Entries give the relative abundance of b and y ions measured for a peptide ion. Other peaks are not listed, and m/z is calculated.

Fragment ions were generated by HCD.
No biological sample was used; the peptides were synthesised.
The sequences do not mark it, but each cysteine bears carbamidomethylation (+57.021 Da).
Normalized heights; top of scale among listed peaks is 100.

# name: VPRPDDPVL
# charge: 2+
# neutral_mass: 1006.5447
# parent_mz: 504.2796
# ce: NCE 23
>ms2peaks
[132.102,22%] (y1)
[197.128,3%] (b2)
[231.170,4%] (y2)
[328.223,9%] (y3)
[340.672,5%] (b6^2)
[353.230,2%] (b3)
[389.198,100%] (b7^2)
[438.732,43%] (b8^2)
[443.250,1%] (y4)
[454.745,5%] (y8^2)
[565.309,3%] (b5)
[655.330,2%] (y6)
[680.336,47%] (b6)
[777.389,60%] (b7)
[811.431,2%] (y7)
[876.457,46%] (b8)
[908.484,4%] (y8)
END

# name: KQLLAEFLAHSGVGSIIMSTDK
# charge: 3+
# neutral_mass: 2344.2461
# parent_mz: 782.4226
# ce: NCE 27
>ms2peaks
[147.113,18%] (y1)
[450.219,27%] (y4)
[483.329,9%] (b4)
[576.332,27%] (b10^2)
[581.260,18%] (y5)
[619.848,27%] (b11^2)
[666.335,27%] (y13^2)
[694.344,18%] (y6)
[697.893,18%] (b13^2)
[701.853,9%] (y14^2)
[826.462,18%] (b16^2)
[830.477,9%] (b7)
[831.930,27%] (y16^2)
[894.460,27%] (y8)
[931.969,36%] (y18^2)
[951.482,55%] (y9)
[988.512,36%] (y19^2)
[1014.598,36%] (b9)
[1045.054,100%] (y20^2)
[1100.078,18%] (b21^2)
[1107.571,45%] (y11)
[1109.083,64%] (y21^2)
[1194.604,55%] (y12)
[1331.662,9%] (y13)
[1402.699,9%] (y14)
END

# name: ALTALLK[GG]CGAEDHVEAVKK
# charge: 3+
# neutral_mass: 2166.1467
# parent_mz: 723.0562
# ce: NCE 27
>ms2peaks
[147.113,19%] (y1)
[185.128,41%] (b2)
[275.208,15%] (y2)
[286.176,35%] (b3)
[357.213,25%] (b4)
[405.745,5%] (y7^2)
[445.313,5%] (y4)
[463.259,4%] (y8^2)
[470.297,22%] (b5)
[527.780,4%] (y9^2)
[583.381,7%] (b6)
[591.809,10%] (y11^2)
[671.825,40%] (y12^2)
[792.894,96%] (y13^2)
[810.483,11%] (y7)
[825.519,6%] (b7)
[849.436,100%] (y14^2)
[861.928,4%] (b15^2)
[905.978,71%] (y15^2)
[925.510,8%] (y8)
[941.496,45%] (y16^2)
[992.020,90%] (y17^2)
[1182.611,14%] (y11)
[1342.642,16%] (y12)
END

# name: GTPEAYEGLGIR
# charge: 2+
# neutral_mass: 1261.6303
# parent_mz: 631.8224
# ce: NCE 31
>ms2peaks
[159.076,5%] (b2)
[175.119,6%] (y1)
[288.203,1%] (y2)
[345.224,8%] (y3)
[385.172,1%] (b4)
[456.209,2%] (b5)
[458.309,3%] (y4)
[515.330,28%] (y5)
[552.788,100%] (y10^2)
[644.373,27%] (y6)
[807.436,45%] (y7)
[878.473,82%] (y8)
[1007.516,36%] (y9)
[1104.568,22%] (y10)
END

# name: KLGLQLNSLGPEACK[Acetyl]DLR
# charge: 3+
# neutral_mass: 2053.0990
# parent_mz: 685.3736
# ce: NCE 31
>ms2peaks
[175.119,14%] (y1)
[288.203,69%] (y2)
[403.230,11%] (y3)
[427.758,11%] (b8^2)
[515.753,88%] (y8^2)
[544.264,32%] (y9^2)
[573.336,26%] (y4)
[653.434,10%] (b6)
[733.366,66%] (y5)
[767.477,11%] (b7)
[804.403,100%] (y6)
[854.509,44%] (b8)
[933.446,51%] (y7)
[963.509,9%] (y17^2)
[967.594,33%] (b9)
[1024.615,32%] (b10)
[1030.499,90%] (y8)
[1087.520,95%] (y9)
END

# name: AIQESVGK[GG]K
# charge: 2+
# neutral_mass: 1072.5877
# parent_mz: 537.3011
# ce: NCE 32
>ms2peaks
[147.113,16%] (y1)
[185.128,44%] (b2)
[313.187,22%] (b3)
[389.251,23%] (y2)
[445.241,12%] (y7^2)
[446.272,78%] (y3)
[501.783,6%] (y8^2)
[545.341,27%] (y4)
[632.373,96%] (y5)
[761.415,100%] (y6)
[889.474,98%] (y7)
END

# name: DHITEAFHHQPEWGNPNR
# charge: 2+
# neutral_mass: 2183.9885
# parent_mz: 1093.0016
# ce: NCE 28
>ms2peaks
[175.119,17%] (y1)
[253.093,27%] (b2)
[366.177,20%] (b3)
[386.215,16%] (y3)
[467.225,9%] (b4)
[557.279,11%] (y5)
[596.267,19%] (b5)
[667.305,25%] (b6)
[743.358,23%] (y6)
[814.373,28%] (b7)
[910.417,39%] (y15^2)
[951.432,28%] (b8)
[966.959,14%] (y16^2)
[969.454,82%] (y8)
[1035.488,100%] (y17^2)
[1088.491,17%] (b9)
[1097.512,29%] (y9)
[1216.549,40%] (b10)
[1234.571,34%] (y10)
[1371.630,16%] (y11)
END

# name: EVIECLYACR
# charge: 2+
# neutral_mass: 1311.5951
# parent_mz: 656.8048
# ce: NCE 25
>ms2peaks
[175.119,11%] (y1)
[229.118,65%] (b2)
[335.150,19%] (y2)
[341.671,1%] (y5^2)
[342.202,19%] (b3)
[406.187,50%] (y3)
[421.686,13%] (y6^2)
[471.245,8%] (b4)
[486.207,14%] (y7^2)
[542.749,34%] (y8^2)
[569.250,76%] (y4)
[631.276,8%] (b5)
[682.334,47%] (y5)
[744.360,5%] (b6)
[842.365,88%] (y6)
[907.423,3%] (b7)
[971.407,100%] (y7)
[978.460,1%] (b8)
[1084.491,63%] (y8)
END

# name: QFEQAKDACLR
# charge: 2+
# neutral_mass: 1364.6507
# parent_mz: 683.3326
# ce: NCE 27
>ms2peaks
[175.119,35%] (y1)
[276.134,35%] (b2)
[288.203,6%] (y2)
[405.177,41%] (b3)
[448.234,12%] (y3)
[519.271,100%] (y4)
[545.769,41%] (y9^2)
[604.273,12%] (b5)
[619.303,65%] (y10^2)
[634.298,88%] (y5)
[762.393,88%] (y6)
[833.430,88%] (y7)
[847.394,12%] (b7)
[918.432,6%] (b8)
[961.488,59%] (y8)
[1090.531,71%] (y9)
END

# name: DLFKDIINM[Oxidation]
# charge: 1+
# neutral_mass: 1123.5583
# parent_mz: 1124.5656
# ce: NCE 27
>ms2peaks
[229.118,10%] (b2)
[280.096,7%] (y2)
[376.187,10%] (b3)
[393.180,3%] (y3)
[504.282,15%] (b4)
[506.264,2%] (y4)
[619.309,73%] (b5)
[621.291,3%] (y5)
[732.393,100%] (b6)
[749.386,15%] (y6)
[845.477,62%] (b7)
[896.455,9%] (y7)
[959.520,21%] (b8)
[1009.539,5%] (y8)
END

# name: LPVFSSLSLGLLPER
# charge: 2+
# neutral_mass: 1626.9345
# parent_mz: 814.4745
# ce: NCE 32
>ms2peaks
[175.119,15%] (y1)
[211.144,74%] (b2)
[304.162,1%] (y2)
[310.213,38%] (b3)
[401.214,61%] (y3)
[457.281,17%] (b4)
[514.298,26%] (y4)
[544.313,8%] (b5)
[627.382,9%] (y5)
[631.345,9%] (b6)
[684.404,57%] (y6)
[744.429,4%] (b7)
[757.932,17%] (y14^2)
[797.488,30%] (y7)
[831.461,4%] (b8)
[884.520,74%] (y8)
[944.545,1%] (b9)
[997.604,30%] (y9)
[1001.567,5%] (b10)
[1084.636,49%] (y10)
[1114.651,4%] (b11)
[1171.668,87%] (y11)
[1227.735,2%] (b12)
[1318.737,100%] (y12)
[1417.805,38%] (y13)
[1514.858,6%] (y14)
END

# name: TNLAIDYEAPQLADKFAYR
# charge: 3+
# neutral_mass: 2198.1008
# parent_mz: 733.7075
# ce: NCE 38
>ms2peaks
[175.119,11%] (y1)
[216.098,100%] (b2)
[329.182,34%] (b3)
[338.182,4%] (y2)
[400.219,8%] (b4)
[409.219,8%] (y3)
[492.269,2%] (y8^2)
[556.288,14%] (y4)
[604.825,27%] (y10^2)
[640.343,7%] (y11^2)
[684.383,39%] (y5)
[786.396,2%] (y13^2)
[791.393,1%] (b7)
[799.410,12%] (y6)
[843.910,2%] (y14^2)
[870.447,25%] (y7)
[983.531,23%] (y8)
[1111.589,8%] (y9)
[1208.642,62%] (y10)
[1279.679,14%] (y11)
[1408.722,5%] (y12)
[1571.785,1%] (y13)
[1686.812,1%] (y14)
END

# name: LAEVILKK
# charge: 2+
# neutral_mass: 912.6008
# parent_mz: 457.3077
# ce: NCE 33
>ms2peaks
[147.113,19%] (y1)
[185.128,74%] (b2)
[251.192,1%] (y4^2)
[275.208,46%] (y2)
[300.726,2%] (y5^2)
[314.171,27%] (b3)
[365.247,5%] (y6^2)
[388.292,39%] (y3)
[400.766,14%] (y7^2)
[413.239,32%] (b4)
[501.376,39%] (y4)
[526.324,13%] (b5)
[600.444,44%] (y5)
[729.487,100%] (y6)
[800.524,96%] (y7)
END